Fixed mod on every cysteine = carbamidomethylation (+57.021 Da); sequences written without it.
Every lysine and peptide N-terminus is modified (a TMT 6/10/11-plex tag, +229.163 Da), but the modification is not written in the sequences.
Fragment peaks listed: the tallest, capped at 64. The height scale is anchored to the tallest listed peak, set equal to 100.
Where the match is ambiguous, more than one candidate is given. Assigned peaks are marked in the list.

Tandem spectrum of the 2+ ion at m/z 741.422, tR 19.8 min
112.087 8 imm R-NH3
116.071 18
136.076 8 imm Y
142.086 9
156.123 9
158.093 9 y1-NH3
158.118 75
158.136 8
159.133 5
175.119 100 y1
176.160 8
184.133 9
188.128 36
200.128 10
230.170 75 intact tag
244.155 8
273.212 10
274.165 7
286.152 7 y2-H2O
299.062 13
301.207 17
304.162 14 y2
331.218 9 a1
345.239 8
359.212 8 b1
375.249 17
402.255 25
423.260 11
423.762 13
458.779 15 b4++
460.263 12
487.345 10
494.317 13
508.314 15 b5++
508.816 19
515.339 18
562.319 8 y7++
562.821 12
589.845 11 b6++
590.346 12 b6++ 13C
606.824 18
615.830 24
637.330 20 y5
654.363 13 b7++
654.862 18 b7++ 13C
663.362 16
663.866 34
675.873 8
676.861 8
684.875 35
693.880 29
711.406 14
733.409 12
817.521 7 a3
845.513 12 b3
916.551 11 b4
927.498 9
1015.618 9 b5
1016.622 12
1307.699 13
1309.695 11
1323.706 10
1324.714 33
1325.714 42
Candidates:
* EKEAVYER (prob. 98%)
Modified residues: only the fixed ones
Elemental formula: C60[13C]8H110N14[15N]2O20
Monoisotopic mass: 1480.8291 Da
Backbone bonds with an ion: 6 of 7
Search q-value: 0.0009
Organism: Mus musculus
Order not shown by the fragments: K2-E3

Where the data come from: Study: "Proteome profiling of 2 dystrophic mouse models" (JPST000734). Taxon: Mus musculus. Enzyme: trypsin. Instrument: Q Exactive, HCD.